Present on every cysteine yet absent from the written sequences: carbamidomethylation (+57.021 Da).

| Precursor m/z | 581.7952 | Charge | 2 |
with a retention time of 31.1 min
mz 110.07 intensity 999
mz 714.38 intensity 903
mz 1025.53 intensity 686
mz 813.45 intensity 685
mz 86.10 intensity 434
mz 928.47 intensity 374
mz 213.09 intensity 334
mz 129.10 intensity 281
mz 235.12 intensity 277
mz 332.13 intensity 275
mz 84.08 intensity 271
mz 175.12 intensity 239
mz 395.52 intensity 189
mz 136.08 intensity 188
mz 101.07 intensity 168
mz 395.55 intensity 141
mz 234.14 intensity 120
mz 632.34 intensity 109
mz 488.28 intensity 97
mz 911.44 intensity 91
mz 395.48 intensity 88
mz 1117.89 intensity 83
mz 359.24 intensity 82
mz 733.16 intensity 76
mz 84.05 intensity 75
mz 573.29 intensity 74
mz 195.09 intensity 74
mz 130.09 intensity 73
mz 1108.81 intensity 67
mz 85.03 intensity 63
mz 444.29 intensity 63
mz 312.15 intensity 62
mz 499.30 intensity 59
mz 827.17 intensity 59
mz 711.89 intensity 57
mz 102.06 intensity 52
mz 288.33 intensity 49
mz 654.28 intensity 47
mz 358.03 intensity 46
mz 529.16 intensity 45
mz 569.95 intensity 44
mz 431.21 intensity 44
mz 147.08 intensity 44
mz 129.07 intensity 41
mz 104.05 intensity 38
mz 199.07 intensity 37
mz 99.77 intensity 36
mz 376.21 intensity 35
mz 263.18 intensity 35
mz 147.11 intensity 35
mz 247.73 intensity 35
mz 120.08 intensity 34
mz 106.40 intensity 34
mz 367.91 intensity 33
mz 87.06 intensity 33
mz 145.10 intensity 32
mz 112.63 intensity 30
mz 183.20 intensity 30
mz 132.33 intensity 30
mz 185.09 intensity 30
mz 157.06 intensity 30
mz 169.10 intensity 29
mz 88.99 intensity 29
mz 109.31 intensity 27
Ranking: {"HPDVPEELAR": "secure, 99%"}
Modifications: none | Precursor mass error: -1.7 ppm | Explained intensity: 64% | Bond coverage: 7 of 9 | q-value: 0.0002 | Precursor neutral mass: 1161.576 Da
Peak annotations:
mz 110.07 intensity 999 "immonium H"
mz 714.38 intensity 903 "y6"
mz 1025.53 intensity 686 "y9"
mz 813.45 intensity 685 "y7"
mz 86.10 intensity 434 "immonium L/I"
mz 928.47 intensity 374 "y8"
mz 213.09 intensity 334 "int. PD"
mz 129.10 intensity 281 "?"
mz 235.12 intensity 277 "b2"
mz 332.13 intensity 275 "b3-H2O"
mz 84.08 intensity 271 "?"
mz 175.12 intensity 239 "y1"
mz 395.52 intensity 189 "?"
mz 136.08 intensity 188 "?"
mz 101.07 intensity 168 "?"
mz 395.55 intensity 141 "?"
mz 234.14 intensity 120 "?"
mz 632.34 intensity 109 "?"
mz 488.28 intensity 97 "y4"
mz 911.44 intensity 91 "y8-NH3"
mz 395.48 intensity 88 "?"
mz 1117.89 intensity 83 "?"
mz 359.24 intensity 82 "y3"
mz 733.16 intensity 76 "?"
mz 84.05 intensity 75 "immonium E-H2O"
mz 573.29 intensity 74 "?"
mz 195.09 intensity 74 "?"
mz 130.09 intensity 73 "?"
mz 1108.81 intensity 67 "?"
mz 85.03 intensity 63 "?"
mz 444.29 intensity 63 "?"
mz 312.15 intensity 62 "int. PDV"
mz 499.30 intensity 59 "?"
mz 827.17 intensity 59 "?"
mz 711.89 intensity 57 "?"
mz 102.06 intensity 52 "immonium E"
mz 288.33 intensity 49 "?"
mz 654.28 intensity 47 "?"
mz 358.03 intensity 46 "?"
mz 529.16 intensity 45 "?"
mz 569.95 intensity 44 "?"
mz 431.21 intensity 44 "b4-H2O"
mz 147.08 intensity 44 "?"
mz 129.07 intensity 41 "?"
mz 104.05 intensity 38 "?"
mz 199.07 intensity 37 "?"
mz 99.77 intensity 36 "?"
mz 376.21 intensity 35 "?"
mz 263.18 intensity 35 "?"
mz 147.11 intensity 35 "?"
mz 247.73 intensity 35 "?"
mz 120.08 intensity 34 "?"
mz 106.40 intensity 34 "?"
mz 367.91 intensity 33 "?"
mz 87.06 intensity 33 "?"
mz 145.10 intensity 32 "?"
mz 112.63 intensity 30 "?"
mz 183.20 intensity 30 "?"
mz 132.33 intensity 30 "?"
mz 185.09 intensity 30 "int. PD-CO"
mz 157.06 intensity 30 "?"
mz 169.10 intensity 29 "?"
mz 88.99 intensity 29 "?"
mz 109.31 intensity 27 "?"

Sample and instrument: The sample analysed here came from Schistosoma mansoni. Cleaved with trypsin.